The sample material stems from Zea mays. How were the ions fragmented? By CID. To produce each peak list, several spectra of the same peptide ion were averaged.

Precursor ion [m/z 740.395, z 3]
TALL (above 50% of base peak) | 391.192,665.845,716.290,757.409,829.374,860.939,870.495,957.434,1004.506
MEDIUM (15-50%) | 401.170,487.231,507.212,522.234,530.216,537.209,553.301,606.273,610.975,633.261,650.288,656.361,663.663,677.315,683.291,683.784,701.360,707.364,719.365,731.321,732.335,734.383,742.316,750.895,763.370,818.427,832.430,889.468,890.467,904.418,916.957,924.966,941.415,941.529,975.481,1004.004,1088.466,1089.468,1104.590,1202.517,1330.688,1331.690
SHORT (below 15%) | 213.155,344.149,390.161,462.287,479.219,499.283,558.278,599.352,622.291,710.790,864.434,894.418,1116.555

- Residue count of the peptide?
  Peptide length = 21 residues.

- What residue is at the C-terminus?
  It is lysine (K).

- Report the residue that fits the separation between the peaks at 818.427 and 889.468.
  That is a gap of 71.041, so it matches alanine (A) (residue mass 71.037).

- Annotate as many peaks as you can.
  462.287	y4
599.352	y5
656.361	y6
757.409	y7
870.495	y8
941.529	y9
1104.590	y10
1330.688	y12
665.845	y12²⁺
701.360	y13²⁺
750.895	y14²⁺
832.430	y15²⁺
860.939	y16²⁺
924.966	y17²⁺
975.481	y18²⁺
1004.004	y19²⁺
707.364	y20³⁺
213.155	b2
499.283	b5
719.365	b7
818.427	b8
889.468	b9
734.383	p-H2O³⁺
344.149	internal GTQG
390.161	internal PEY
391.192	internal GYVA
1004.506	y19²⁺ iso1
1331.690	y12 iso1

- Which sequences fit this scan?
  {"VLGTQGYVAPEYALTGHLTTK": "99%"}